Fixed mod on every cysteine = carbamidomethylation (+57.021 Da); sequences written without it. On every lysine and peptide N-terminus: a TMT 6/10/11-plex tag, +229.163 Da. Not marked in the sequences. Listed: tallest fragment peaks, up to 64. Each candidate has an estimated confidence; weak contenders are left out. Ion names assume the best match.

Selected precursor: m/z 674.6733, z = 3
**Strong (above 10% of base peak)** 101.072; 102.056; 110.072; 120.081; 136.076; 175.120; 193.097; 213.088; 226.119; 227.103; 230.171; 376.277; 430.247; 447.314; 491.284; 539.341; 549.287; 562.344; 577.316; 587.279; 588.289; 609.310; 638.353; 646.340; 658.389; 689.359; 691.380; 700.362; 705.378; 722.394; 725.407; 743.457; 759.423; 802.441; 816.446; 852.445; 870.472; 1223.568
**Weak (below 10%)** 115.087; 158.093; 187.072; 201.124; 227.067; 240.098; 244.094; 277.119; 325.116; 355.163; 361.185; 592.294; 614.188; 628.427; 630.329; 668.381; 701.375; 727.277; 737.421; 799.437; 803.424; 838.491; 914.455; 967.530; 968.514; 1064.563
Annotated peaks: y1+ at 175.120 | y3+ at 361.185 | y5+ at 587.279 | y6+ at 700.362 | y7+ at 799.437 | y8+ at 914.455 | b3+ at 549.287 | b4+ at 646.340 | b5+ at 759.423 | b6+ at 816.446 | b9+ at 1223.568 | y1-NH3+ at 158.093 | immonium E at 102.056 | immonium F at 120.081 | immonium Y at 136.076 | cleaved tag at 230.171
Matches:
1. FGDPLGYEDVIPEADR (99%)
PTMs: only the fixed ones
Bonds covered: 10 of 15
Protein match: Integrin alpha-M (ITGAM, P11215)
Taxon: Homo sapiens
Precursor neutral mass: 2020.998 Da
Order not shown by the fragments: F1-D3, Y7-E8, P12-E13, A14-D15

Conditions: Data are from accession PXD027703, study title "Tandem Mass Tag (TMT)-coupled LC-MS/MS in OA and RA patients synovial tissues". The origin of the sample is Homo sapiens. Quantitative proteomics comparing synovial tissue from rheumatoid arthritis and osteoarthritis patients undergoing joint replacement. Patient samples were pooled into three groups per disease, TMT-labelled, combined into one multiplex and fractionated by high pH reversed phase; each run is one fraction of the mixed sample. Recorded for this sample: run type: fraction series; material: synovial tissue; mixed groups: rheumatoid arthritis pools and osteoarthritis pools; extract: high pH reversed-phase peptide fraction. Proteins were subjected to digestion with trypsin. Note that the data were acquired on Q Exactive with HCD fragmentation.